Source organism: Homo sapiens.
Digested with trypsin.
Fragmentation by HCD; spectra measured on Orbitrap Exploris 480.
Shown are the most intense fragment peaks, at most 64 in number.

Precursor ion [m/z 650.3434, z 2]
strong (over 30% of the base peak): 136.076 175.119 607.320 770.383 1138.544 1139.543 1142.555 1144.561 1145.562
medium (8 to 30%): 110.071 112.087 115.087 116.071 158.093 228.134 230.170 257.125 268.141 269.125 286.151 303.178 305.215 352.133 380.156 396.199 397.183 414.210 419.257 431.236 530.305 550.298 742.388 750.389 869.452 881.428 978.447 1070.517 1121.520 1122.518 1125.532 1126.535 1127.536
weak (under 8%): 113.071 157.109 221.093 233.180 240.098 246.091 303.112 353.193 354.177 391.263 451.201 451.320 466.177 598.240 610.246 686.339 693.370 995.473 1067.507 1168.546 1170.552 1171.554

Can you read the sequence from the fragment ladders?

In neutral form, the 2+ precursor at m/z 650.3434 has a mass of 1298.672 Da.

From a start of water plus a proton (19.018), the y ions read from the C-terminal end:
y1 175.119: +156.101 = R
y2 303.178: +128.059 = Q
y3 431.236: +128.058 = Q
y4 530.305: +99.069 = V
y5 693.370: +163.065 = Y
y6 750.389: +57.019 = G
y7 881.428: +131.039 = M
Taking the last y ion from MH+ leaves 418.25 = N with the terminal +304.21

b series, N-terminal residue first, counted from a proton (1.007):
b1 419.257: +418.250 = N with the terminal +304.21
b2 550.298: +131.041 = M
b3 607.320: +57.022 = G
b4 770.383: +163.063 = Y
b5 869.452: +99.069 = V
End of the b ladder to MH+ - H2O: 412.22 = a gap that this step does not resolve

The spectrum matches [+304.2071]-NMGYVQQR, whose calculated mass is 1298.673 Da.

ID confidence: 0.99
Identified fragments:
112.087 → immonium R-NH3
136.076 → immonium Y
157.109 → y1-H2O
158.093 → y1-NH3
175.119 → y1
286.151 → y2-NH3
303.178 → y2
305.215 → cleaved tag
352.133 → internal MGY
391.263 → a1
414.210 → y3-NH3
419.257 → b1
431.236 → y3
451.201 → internal MGYV
530.305 → y4
550.298 → b2
607.320 → b3
693.370 → y5
742.388 → a4
750.389 → y6
770.383 → b4
869.452 → b5
881.428 → y7